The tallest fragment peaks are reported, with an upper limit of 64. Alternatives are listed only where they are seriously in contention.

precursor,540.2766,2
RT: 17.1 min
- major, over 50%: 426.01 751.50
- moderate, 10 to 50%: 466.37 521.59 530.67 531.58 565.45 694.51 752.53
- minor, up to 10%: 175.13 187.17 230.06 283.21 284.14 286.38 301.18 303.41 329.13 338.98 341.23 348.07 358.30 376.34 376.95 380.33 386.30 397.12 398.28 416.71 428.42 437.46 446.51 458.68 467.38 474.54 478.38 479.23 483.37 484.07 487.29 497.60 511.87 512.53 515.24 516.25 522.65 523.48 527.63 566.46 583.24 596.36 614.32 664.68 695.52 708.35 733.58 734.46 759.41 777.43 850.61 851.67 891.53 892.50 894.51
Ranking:
1. GGDVGEVYKR, probability 99%
Calculated mass: 1078.5407 Da; Precursor mass error: -1.9 ppm; Intensity explained: 73%; Bonds covered: 8 of 9; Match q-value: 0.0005
Interpreted peaks:
175.13	y1
230.06	b3
301.18	a4
303.41	y2
329.13	b4
376.34	y6++
426.01	y7++
466.37	y3
467.38	y3 M+1
483.37	y8++
515.24	b6
516.25	b6 M+1
531.58	p-H2O++
565.45	y4
566.46	y4 M+1
596.36	b7-H2O
614.32	b7
694.51	y5
695.52	y5 M+1
751.50	y6
752.53	y6 M+1
850.61	y7
851.67	y7 M+1

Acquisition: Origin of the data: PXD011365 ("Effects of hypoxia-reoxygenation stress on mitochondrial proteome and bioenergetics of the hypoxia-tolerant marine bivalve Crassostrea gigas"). Origin (species): Magallana gigas. Sample details: material: gill mitochondria. The digesting enzyme was trypsin. How were the ions fragmented? By CID. Low-resolution MS/MS; allow 0.5 m/z on fragment masses.